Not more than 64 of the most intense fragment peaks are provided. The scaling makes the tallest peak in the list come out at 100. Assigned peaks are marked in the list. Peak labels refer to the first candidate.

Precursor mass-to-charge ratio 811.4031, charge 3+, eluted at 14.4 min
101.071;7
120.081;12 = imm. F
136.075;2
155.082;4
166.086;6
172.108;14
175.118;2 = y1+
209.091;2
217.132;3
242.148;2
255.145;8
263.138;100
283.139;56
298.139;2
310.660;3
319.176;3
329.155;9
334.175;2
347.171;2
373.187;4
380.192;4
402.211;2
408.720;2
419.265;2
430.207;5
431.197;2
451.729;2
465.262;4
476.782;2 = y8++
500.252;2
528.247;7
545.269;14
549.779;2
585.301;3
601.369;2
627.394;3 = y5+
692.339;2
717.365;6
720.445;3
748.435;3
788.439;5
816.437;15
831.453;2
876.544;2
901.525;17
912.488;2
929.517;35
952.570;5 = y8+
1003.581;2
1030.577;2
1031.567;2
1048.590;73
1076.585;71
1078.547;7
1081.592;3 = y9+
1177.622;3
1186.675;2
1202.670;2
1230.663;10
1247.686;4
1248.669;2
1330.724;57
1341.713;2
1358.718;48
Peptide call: C(cam)TSNPAEIAM(ox)FLEPLDLPNKR
Match confidence: uncertain
Measured neutral mass: 2431.187 Da

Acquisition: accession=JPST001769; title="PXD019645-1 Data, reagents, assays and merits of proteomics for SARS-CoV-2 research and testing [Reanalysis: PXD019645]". The proteins had been digested by trypsin. The instrument was Orbitrap Fusion Lumos.